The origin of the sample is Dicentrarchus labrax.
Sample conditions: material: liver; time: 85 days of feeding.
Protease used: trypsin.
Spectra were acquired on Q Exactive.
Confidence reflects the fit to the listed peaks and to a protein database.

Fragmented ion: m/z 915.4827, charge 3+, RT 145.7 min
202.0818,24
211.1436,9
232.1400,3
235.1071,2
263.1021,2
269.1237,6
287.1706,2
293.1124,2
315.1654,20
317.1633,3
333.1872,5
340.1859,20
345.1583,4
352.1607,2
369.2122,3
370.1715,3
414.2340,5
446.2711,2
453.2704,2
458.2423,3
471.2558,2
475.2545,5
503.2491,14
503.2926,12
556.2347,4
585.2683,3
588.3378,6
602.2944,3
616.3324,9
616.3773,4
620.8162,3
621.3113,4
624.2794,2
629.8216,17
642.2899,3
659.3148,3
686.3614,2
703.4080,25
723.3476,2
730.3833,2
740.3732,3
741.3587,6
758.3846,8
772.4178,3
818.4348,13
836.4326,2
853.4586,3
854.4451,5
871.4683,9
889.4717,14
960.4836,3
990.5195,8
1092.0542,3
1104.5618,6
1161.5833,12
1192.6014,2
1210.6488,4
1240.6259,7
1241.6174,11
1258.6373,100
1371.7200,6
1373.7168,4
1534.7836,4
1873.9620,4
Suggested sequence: SNLVGMGVIPLEYLPGNTADSLGLTGR
Certainty: 99%
Molecular formula: C120H198N32O39S
Backbone bonds with an ion: 22 of 26
Residues the ladder does not order: S1-N2, P10-E12, G26-R27
Fragment ions:
232.1400,y2
333.1872,y3
446.2711,y4
503.2926,y5
616.3773,y6
703.4080,y7
818.4348,y8
889.4717,y9
990.5195,y10
1104.5618,y11
1161.5833,y12
1258.6373,y13
629.8216,y13 2+
1371.7200,y14
686.3614,y14 2+
1534.7836,y15
1873.9620,y18
202.0818,b2
315.1654,b3
414.2340,b4
471.2558,b5
602.2944,b6
659.3148,b7
758.3846,b8
871.4683,b9
1210.6488,b12
1373.7168,b13
1240.6259,y13-H2O
1241.6174,y13-NH3
620.8162,y13-H2O 2+
621.3113,y13-NH3 2+
585.2683,b6-NH3
642.2899,b7-NH3
740.3732,b8-H2O
741.3587,b8-NH3
853.4586,b9-H2O
854.4451,b9-NH3
287.1706,a3
211.1436,IP internal
269.1237,PGN internal
293.1124,EY internal
340.1859,PLE internal
345.1583,VGMG internal
370.1715,PGNT internal
453.2704,IPLE internal
503.2491,PLEY internal
556.2347,PGNTAD internal
616.3324,PLEYL internal